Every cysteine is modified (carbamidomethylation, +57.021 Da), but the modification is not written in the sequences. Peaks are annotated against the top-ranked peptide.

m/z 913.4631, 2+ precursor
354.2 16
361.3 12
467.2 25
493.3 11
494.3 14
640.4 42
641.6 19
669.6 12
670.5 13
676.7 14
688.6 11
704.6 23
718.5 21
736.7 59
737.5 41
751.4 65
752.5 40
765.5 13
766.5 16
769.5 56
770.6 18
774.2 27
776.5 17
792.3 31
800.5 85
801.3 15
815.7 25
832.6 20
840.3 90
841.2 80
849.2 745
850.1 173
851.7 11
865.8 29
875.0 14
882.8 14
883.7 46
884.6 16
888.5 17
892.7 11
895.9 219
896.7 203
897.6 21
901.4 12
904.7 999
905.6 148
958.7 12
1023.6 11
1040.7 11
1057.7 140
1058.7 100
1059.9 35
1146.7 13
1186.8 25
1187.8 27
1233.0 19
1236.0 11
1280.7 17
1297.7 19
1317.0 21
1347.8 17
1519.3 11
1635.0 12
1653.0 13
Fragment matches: 704.6 is y6, 1057.7 is y9 +PQQ, 1186.8 is y10 +E, 736.7 is y12++ +RE, 800.5 is y13++ +K, 849.2 is y14++ +P, 640.4 is b5, 769.5 is b6 +E, 840.3 is y14-H2O++, 751.4 is b6-H2O, 904.7 is precursor-H2O++, 641.6 is b5 isotope, 770.6 is b6 isotope, 1058.7 is y9 isotope
Candidate: EPKREEPQQQNTVSR
P(correct): 0.99
Mods: none; Elemental formula: C74H124N26O28; Error: +2.1 ppm; Explained intensity: 60%; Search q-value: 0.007; Precursor neutral mass: 1824.912 Da

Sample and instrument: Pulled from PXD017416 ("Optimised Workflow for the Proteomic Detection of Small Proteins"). Species of origin: Bacillus subtilis subsp. subtilis str. 168. Recorded for this sample: strain: 168 trp+; material: cells (intracellular proteins); extract: Arg-C digest; method: LTQ Orbitrap Elite, CID. The fragmentation method was CID. MS2 resolution: low (0.5 m/z tolerance).